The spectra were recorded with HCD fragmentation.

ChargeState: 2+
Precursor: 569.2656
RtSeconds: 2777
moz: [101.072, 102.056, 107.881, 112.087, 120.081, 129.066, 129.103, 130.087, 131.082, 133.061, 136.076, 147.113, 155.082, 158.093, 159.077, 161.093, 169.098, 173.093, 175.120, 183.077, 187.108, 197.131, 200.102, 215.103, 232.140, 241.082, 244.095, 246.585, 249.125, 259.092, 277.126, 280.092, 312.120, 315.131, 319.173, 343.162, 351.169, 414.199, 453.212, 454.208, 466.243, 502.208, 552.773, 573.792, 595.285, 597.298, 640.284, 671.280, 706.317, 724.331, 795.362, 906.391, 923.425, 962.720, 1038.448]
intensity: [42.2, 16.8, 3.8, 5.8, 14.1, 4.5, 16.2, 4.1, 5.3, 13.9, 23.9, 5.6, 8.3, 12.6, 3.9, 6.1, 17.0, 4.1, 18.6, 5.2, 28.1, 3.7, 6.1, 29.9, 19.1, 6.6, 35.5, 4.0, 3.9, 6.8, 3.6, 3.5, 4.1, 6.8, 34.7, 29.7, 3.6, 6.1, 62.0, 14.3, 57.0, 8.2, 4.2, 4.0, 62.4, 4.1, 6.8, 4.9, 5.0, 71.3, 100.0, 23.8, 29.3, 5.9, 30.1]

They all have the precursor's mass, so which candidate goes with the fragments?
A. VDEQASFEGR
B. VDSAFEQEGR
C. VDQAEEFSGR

Option C. b and y ions matched in the spectrum: 7 for A, 6 for B and 13 for C.

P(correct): 0.99
Marked peaks:
- y1, 175.120
- y2, 232.140
- y3, 319.173
- y4, 466.243
- y5, 595.285
- y6, 724.331
- y7, 795.362
- y8, 923.425
- y9, 1038.448
- b2, 215.103
- b3, 343.162
- b4, 414.199
- b8, 906.391
- y1-NH3, 158.093
- y6-H2O, 706.317
- y8-H2O++, 453.212
- a2, 187.108
- int QA, 200.102
- int EE-H2O, 241.082
- int DQ, 244.095
- int EE, 259.092
- int DQA, 315.131
- immonium Q, 101.072
- immonium E, 102.056
- immonium R-NH3, 112.087
- immonium F, 120.081